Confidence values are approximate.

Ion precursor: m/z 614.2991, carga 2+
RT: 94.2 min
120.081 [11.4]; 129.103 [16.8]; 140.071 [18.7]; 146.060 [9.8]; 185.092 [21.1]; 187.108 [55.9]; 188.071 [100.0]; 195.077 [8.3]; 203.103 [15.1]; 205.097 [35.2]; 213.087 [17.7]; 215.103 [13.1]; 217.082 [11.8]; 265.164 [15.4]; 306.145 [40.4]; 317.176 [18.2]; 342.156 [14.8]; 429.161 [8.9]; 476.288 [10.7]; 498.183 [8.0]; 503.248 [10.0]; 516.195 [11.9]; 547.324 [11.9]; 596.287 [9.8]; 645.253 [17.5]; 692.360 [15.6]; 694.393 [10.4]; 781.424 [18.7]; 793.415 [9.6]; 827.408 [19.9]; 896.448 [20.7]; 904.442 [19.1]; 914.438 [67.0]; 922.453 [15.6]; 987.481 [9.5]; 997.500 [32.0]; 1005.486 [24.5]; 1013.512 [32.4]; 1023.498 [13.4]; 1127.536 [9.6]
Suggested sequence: ETTDSFKITW, 99%
Modified residues: none; Elemental formula: C56H82N12O19; Calculated mass: 1226.5819 Da; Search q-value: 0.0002; Neutral mass: 1226.584 Da
Assigned peaks:
205.097: y1
306.145: y2
547.324: y4
694.393: y5
781.424: y6
896.448: y7
997.500: y8
922.453: b8
1023.498: b9
213.087: b2-H2O
429.161: b4-H2O
516.195: b5-H2O
904.442: b8-H2O
1005.486: b9-H2O
503.248: b9-H2O²⁺
203.103: a2
476.288: internal SFKI
120.081: Imm-F

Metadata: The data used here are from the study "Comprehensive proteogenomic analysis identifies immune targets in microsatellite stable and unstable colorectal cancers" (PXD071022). The sample is from Homo sapiens. Recorded for this sample: material: primary tumor tissue (large intestine); clinical group: colorectal adenocarcinoma; extract: HLA class I peptides (W6/32 immunoprecipitation). The workflow contained no protease digestion step. What were the spectra measured on? Orbitrap Ascend.